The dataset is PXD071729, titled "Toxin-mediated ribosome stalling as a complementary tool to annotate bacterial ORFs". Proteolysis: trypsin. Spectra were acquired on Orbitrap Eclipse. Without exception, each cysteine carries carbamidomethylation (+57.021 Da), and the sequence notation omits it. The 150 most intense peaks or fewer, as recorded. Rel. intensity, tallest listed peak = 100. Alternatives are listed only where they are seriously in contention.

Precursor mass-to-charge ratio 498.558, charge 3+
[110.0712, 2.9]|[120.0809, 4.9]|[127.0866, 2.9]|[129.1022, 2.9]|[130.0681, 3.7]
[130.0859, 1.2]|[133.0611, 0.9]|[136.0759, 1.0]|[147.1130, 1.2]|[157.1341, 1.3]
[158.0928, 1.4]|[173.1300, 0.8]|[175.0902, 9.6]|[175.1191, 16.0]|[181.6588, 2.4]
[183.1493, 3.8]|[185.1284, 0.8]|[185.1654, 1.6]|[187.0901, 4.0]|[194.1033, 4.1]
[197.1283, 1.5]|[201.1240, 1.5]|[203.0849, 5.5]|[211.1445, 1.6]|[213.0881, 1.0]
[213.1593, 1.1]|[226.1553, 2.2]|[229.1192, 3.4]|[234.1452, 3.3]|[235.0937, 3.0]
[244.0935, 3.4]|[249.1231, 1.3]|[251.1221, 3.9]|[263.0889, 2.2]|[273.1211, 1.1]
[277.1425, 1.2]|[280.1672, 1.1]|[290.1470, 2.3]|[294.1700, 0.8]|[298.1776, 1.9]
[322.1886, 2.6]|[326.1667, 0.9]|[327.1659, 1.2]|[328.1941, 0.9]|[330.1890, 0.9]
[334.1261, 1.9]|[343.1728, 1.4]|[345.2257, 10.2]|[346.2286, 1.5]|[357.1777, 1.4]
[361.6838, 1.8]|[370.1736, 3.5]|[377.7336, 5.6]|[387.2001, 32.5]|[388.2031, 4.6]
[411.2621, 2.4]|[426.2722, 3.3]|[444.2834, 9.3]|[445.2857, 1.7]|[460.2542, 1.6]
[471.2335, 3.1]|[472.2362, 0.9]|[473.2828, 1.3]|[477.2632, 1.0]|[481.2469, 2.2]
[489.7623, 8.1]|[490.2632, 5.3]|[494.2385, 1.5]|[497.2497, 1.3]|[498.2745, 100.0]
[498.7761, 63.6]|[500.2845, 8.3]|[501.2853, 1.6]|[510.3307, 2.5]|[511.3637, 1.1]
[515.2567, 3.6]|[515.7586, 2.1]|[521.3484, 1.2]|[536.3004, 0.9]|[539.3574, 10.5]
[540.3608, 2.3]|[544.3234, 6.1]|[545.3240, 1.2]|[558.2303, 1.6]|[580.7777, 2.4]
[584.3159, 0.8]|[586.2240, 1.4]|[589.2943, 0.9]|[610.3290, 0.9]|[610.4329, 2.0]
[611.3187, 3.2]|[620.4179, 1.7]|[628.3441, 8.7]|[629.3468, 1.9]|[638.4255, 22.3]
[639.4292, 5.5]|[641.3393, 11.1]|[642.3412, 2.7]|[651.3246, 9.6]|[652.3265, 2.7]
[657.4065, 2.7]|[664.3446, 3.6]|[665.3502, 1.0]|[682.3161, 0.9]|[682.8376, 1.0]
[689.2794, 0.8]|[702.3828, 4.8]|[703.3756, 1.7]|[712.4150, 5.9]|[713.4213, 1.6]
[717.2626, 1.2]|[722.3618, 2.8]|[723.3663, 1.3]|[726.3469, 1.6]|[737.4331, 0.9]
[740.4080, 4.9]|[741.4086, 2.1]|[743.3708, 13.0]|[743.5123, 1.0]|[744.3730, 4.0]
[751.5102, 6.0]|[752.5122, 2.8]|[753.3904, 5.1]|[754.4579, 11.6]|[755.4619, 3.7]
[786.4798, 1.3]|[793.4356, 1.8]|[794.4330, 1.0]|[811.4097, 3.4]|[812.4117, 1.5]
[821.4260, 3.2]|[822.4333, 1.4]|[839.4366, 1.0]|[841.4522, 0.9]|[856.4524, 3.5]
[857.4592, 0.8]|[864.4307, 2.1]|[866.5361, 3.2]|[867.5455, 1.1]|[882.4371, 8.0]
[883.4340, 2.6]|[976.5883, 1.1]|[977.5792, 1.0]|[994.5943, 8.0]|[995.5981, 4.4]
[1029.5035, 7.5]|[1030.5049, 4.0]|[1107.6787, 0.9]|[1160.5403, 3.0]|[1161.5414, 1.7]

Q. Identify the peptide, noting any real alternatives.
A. MAMMFEDGHPLSK
Certainty: secure

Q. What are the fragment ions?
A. 147.1130 y1 | 234.1452 y2 | 444.2834 y4 | 753.3904 y7 | 882.4371 y8 | 1029.5035 y9 | 515.2567 y9^2 | 1160.5403 y10 | 580.7777 y10^2 | 203.0849 b2 | 334.1261 b3 | 129.1022 y1-18 | 130.0859 y1-17 | 426.2722 y4-18 | 864.4307 y8-18 | 175.0902 a2 | 110.0712 imm. H | 120.0809 imm. F | 445.2857 y4 isotope | 515.7586 y9^2 isotope | 883.4340 y8 isotope | 1030.5049 y9 isotope | 1161.5414 y10 isotope
Likely co-fragmented peptide: KPTVLVIDQIPDR, 3+, precursor 498.63. Ions: 175.1191 y1 | 226.1553 b2 | 290.1470 y2 | 387.2001 y3 | 500.2845 y4 | 539.3574 b5 | 628.3441 y5 | 638.4255 b6 | 743.3708 y6 | 751.5102 b7 | 856.4524 y7 | 866.5361 b8 | 994.5943 b9 | 1107.6787 b10